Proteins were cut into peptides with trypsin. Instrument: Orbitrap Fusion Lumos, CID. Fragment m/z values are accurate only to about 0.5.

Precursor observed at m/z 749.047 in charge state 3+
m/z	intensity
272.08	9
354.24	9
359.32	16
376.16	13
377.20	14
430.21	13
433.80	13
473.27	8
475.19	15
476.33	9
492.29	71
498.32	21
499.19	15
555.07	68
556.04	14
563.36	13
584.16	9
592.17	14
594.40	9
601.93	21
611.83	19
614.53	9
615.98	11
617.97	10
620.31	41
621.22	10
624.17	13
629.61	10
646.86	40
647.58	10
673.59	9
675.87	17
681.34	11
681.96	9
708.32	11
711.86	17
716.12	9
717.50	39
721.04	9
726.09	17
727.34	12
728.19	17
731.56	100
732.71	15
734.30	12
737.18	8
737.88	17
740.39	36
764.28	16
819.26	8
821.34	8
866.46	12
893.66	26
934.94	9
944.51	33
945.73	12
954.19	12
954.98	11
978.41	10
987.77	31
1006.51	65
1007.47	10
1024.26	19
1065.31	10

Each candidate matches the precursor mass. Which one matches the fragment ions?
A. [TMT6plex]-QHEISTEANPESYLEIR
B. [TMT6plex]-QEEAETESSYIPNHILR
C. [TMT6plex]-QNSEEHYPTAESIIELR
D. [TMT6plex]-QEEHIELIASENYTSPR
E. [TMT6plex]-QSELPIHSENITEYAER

D

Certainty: firm, 99%
Annotation: 272.08 [y_2] | 359.32 [y_3] | 737.18 [y_6] | 377.20 [b_4 2+] | 498.32 [b_6 2+] | 555.07 [b_7 2+] | 646.86 [b_9 2+] | 893.66 [b_13 2+] | 987.77 [b_15 2+] | 433.80 [b_5 2+ or y_7 2+] | 866.46 [y_7 or b_5]